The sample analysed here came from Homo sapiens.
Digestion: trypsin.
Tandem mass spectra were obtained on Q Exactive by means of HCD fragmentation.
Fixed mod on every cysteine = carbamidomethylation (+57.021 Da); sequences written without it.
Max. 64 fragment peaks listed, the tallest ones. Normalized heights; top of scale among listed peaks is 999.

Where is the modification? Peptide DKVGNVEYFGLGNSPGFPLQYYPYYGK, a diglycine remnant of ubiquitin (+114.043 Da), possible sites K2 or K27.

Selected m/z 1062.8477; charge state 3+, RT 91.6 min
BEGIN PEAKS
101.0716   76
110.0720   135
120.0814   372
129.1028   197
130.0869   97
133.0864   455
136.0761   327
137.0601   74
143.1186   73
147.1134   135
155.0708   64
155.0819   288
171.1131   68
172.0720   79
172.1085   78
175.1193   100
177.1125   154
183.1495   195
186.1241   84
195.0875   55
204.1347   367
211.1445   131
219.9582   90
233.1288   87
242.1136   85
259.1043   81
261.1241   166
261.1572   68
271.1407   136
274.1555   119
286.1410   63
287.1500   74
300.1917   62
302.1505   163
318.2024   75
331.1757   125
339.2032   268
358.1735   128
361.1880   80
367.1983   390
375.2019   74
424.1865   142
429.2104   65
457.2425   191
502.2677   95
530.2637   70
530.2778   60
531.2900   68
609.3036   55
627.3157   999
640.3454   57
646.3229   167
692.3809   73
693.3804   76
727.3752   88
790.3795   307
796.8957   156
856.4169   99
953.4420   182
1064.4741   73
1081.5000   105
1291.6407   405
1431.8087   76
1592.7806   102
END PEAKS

Assigned site K2: DK[+114.0429]VGNVEYFGLGNSPGFPLQYYPYYGK. The fragment evidence, y3 at 367.1983, y5 at 627.3157 and y10 at 1291.6407, agrees with K2 but not with K27.

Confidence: 99%
Peak labels: 101.07 = immonium Q | 120.08 = immonium F | 129.10 = y1-H2O | 130.09 = y1-NH3 | 136.08 = immonium Y | 143.12 = internal GL-CO | 147.11 = y1 | 155.08 = internal PG | 171.11 = internal GL | 172.07 = internal GN | 183.15 = internal PL-CO | 186.12 = y2-H2O | 204.13 = y2 | 211.14 = internal PL | 233.13 = internal YP-CO | 242.11 = internal SPG | 259.10 = internal GNS | 261.12 = internal YP | 271.14 = internal VGN | 302.15 = internal PGF | 339.20 = internal PLQ | 358.17 = b2 | 367.20 = y3 | 375.20 = internal FGLG | 424.19 = internal YYP | 457.24 = b3 | 502.27 = internal PLQY | 530.26 = y4 | 627.32 = y5 | 640.35 = internal PGFPLQ | 646.32 = y10²⁺ | 727.38 = b6 | 790.38 = y6 | 796.90 = y13²⁺ | 856.42 = b7 | 953.44 = y7 | 1064.47 = y8-NH3 | 1081.50 = y8 | 1291.64 = y10 | 1592.78 = y13